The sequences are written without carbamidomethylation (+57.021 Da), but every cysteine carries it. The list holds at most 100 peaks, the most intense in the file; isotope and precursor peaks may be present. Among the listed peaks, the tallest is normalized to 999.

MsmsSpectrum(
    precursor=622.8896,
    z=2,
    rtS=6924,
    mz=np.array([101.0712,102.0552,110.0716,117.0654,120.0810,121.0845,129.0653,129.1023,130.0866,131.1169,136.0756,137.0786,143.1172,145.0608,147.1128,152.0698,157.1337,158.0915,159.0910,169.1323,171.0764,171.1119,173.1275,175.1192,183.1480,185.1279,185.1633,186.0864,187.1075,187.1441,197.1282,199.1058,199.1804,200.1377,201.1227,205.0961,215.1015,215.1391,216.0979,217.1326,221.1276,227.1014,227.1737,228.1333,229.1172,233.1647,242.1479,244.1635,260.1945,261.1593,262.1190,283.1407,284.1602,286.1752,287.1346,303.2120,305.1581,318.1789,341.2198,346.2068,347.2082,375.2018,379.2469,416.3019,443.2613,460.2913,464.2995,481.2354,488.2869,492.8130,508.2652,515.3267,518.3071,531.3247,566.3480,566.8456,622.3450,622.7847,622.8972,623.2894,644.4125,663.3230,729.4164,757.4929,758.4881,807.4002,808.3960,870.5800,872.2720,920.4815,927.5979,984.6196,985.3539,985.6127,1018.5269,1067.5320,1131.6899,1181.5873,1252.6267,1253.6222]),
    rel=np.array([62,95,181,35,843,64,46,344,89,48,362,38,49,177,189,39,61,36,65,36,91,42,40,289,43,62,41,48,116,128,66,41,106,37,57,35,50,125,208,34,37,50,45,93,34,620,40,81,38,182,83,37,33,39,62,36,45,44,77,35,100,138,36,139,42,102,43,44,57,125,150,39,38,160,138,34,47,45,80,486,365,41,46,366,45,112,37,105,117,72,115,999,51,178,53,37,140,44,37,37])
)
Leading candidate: LFGGLILDIKR, high or IFGGLILDIKR, very low
Chemical formula: C59H101N15O14 | Calculated monoisotopic mass: 1243.7652 Da | Mass error: -0.5 ppm | Intensity explained: 52% | Observed mass: 1243.765 Da
Fragment ions (best match): 175.1192 = y1 +R | 303.2120 = y2 +K | 416.3019 = y3 +I | 531.3247 = y4 +D | 644.4125 = y5 +L | 757.4929 = y6 +I | 379.2469 = y6^2 | 870.5800 = y7 +L | 927.5979 = y8 +G | 464.2995 = y8^2 | 984.6196 = y9 +G | 492.8130 = y9^2 | 1131.6899 = y10 +F | 566.3480 = y10^2 | 261.1593 = b2 +LF | 318.1789 = b3 +G | 375.2018 = b4 +G | 488.2869 = b5 +L | 158.0915 = y1-NH3 | 233.1647 = a2 | 347.2082 = a4 | 460.2913 = a5 | 143.1172 = internal GL-CO | 171.1119 = internal GL | 199.1804 = internal LI-CO | 201.1227 = internal LD-CO | 205.0961 = internal FG | 227.1737 = internal LI | 228.1333 = internal GGL | 229.1172 = internal LD | 262.1190 = internal FGG | 341.2198 = internal GGLI | 120.0810 = F immonium | 121.0845 = F immonium isotope | 566.8456 = y10^2 isotope

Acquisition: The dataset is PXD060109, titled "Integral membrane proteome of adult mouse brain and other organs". Material from Mus musculus was analysed. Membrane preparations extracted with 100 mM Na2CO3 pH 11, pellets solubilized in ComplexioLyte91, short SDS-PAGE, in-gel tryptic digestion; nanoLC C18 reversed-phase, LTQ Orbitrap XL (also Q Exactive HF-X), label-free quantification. Sample conditions: genotype: wild type; material: intestine; extract: integral membrane fraction (carbonate-extracted); time: adult. Protease: trypsin.